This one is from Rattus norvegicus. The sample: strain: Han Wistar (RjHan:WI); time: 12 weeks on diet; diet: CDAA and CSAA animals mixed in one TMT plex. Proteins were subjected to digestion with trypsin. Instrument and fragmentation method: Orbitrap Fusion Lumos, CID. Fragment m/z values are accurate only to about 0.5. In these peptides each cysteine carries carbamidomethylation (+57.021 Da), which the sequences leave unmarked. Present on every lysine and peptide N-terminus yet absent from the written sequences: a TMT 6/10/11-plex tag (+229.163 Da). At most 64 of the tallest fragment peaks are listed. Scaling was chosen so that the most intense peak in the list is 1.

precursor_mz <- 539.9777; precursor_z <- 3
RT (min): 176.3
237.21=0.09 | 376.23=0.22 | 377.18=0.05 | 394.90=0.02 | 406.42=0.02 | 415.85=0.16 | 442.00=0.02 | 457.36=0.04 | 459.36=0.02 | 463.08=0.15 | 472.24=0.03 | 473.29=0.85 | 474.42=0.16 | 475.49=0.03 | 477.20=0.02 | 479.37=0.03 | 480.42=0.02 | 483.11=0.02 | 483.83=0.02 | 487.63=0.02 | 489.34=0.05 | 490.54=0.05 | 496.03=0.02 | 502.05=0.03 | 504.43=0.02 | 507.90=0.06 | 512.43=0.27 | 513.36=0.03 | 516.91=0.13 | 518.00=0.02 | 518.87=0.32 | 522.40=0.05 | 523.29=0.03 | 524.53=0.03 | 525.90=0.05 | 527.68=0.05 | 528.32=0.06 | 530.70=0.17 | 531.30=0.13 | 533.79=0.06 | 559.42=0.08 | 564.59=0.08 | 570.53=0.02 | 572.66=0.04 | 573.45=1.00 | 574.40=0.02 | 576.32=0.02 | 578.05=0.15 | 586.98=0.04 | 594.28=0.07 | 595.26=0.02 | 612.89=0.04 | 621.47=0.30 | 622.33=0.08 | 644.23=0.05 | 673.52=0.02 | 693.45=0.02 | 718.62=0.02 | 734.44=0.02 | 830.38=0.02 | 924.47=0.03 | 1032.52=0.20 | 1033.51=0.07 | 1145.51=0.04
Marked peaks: 237.21 y2^2+ | 376.23 y1 | 377.18 y1 M+1 | 394.90 y5^2+ | 415.85 b5^2+ | 459.36 b6^2+ | 473.29 y2 | 474.42 y2 M+1 | 516.91 b7^2+ | 531.30 b3 | 573.45 b8^2+ | 644.23 b4 | 830.38 b5 | 1032.52 b7 | 1033.51 b7 M+1 | 1145.51 b8
Interpretation: DSVLWSDIPK
Est. probability: 0.99
Mods: only the fixed ones | Calculated mass: 1616.9180 Da | Precursor error: -4.1 ppm | Intensity explained: 53% | Protein match: Peroxisomal acyl-coenzyme A oxidase 3 (Acox3, Q63448) | Residues: 9-18 | Observed mass: 1616.911 Da | Order taken from the database: D1-V3